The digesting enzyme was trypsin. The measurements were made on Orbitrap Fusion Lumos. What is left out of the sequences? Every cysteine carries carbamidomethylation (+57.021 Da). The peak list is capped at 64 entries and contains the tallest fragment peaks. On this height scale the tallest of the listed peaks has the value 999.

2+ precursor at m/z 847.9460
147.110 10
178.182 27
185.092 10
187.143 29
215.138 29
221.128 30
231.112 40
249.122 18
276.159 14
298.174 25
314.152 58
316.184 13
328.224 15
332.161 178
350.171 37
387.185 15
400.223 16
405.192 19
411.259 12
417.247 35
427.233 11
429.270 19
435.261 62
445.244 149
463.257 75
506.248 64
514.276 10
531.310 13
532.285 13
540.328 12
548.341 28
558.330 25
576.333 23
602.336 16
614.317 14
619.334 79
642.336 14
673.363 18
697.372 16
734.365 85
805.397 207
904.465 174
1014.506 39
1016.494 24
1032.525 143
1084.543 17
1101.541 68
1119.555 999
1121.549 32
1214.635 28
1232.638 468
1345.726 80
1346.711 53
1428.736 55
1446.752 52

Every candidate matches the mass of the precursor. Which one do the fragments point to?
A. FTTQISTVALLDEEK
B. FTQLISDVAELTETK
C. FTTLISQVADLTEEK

C
Matches (b and y ions) = 7 for A, 4 for B and 17 for C.

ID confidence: confident, 99%
Ion assignments:
| m/z | ion |
|---|---|
| 1119.555 | y10 |
| 1232.638 | y11 |
| 805.397 | y7 |
| 332.161 | b3-H2O |
| 904.465 | y8 |
| 445.244 | b4-H2O |
| 1032.525 | y9 |
| 734.365 | y6 |
| 1345.726 | y12 |
| 619.334 | y5 |
| 463.257 | b4 |
| 1101.541 | y10-H2O |
| 506.248 | y4 |
| 435.261 | a4 |
| 1428.736 | y13-H2O |
| 1446.752 | y13 |
| 231.112 | b2-H2O |
| 1014.506 | y9-H2O |
| 350.171 | b3 |
| 221.128 | a2 |
| 215.138 | internal TL |
| 187.143 | internal TL-CO |
| 1214.635 | y11-H2O |
| 558.330 | b5-H2O |
| 576.333 | b5 |
| 405.192 | y3 |
| 429.270 | internal TTLI |
| 673.363 | y12(2+) |
| 249.122 | b2 |
| 328.224 | internal TLI |
| 387.185 | y3-H2O |
| 276.159 | y2 |